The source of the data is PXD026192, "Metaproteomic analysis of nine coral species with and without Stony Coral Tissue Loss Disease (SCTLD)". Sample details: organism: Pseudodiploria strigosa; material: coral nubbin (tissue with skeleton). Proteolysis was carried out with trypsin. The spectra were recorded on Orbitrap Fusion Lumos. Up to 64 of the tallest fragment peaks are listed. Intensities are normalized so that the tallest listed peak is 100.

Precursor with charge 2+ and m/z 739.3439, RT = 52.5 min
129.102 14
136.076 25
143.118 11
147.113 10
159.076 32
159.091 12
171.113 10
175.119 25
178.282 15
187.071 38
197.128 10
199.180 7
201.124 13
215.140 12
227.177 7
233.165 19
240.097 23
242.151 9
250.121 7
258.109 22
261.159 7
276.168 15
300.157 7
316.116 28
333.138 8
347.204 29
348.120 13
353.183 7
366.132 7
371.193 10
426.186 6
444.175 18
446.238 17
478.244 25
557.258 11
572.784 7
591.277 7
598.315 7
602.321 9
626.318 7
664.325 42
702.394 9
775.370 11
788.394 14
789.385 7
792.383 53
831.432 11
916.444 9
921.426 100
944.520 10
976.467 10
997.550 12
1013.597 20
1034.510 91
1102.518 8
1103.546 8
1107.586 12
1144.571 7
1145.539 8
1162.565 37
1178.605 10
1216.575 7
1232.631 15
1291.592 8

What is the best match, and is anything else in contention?
#1 DAEQLEQWMATR - 0.99

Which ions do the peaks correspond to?
a2 159.08
imm W 159.09
y1 175.12
b2 187.07
internal EQ-H2O 240.10
internal QL 242.15
internal EQ 258.11
y2 276.17
b3 316.12
y3 347.20
internal EQL-H2O 353.18
internal EQL 371.19
b4 444.18
y4 478.24
b5 557.26
y9-H2O 2+ 572.78
y5 664.33
y6 792.38
y7 921.43
y8 1034.51
y9-NH3 1145.54
y9 1162.57